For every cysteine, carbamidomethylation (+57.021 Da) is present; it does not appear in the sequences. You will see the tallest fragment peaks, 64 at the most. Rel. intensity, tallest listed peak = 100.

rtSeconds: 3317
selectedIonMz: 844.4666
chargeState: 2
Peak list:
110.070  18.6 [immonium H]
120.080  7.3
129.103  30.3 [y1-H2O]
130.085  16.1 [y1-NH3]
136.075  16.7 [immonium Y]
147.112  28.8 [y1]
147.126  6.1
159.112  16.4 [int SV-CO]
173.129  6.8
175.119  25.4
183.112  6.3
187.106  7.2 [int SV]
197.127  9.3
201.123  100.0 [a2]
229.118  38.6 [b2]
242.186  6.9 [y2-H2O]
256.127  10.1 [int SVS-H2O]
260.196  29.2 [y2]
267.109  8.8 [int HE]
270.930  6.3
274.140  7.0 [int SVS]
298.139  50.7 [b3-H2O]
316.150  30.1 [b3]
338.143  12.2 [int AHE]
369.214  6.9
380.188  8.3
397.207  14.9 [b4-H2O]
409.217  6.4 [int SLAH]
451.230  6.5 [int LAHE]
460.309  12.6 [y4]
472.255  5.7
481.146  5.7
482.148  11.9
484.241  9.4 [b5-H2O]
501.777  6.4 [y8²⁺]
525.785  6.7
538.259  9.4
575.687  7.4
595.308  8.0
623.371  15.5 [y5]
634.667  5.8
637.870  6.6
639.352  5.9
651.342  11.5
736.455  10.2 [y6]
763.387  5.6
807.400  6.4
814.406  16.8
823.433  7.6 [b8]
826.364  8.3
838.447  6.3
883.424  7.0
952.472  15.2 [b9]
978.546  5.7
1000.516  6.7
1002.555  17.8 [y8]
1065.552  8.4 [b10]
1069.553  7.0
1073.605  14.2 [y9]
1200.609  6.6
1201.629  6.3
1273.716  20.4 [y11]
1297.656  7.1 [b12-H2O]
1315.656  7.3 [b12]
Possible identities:
1) DISVSLAHELYSLLK: near certain
Modifications: none | Chemical formula: C77H126N18O24 | Calculated mass: 1686.9192 Da | Mass error: -0.3 ppm | Order taken from the database: D1-I2, S5-L6

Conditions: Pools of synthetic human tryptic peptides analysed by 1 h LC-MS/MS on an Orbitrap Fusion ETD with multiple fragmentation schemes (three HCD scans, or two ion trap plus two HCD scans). Recorded for this sample: run type: standard. Fragment ions were generated by HCD. The sample consists of synthetic peptides.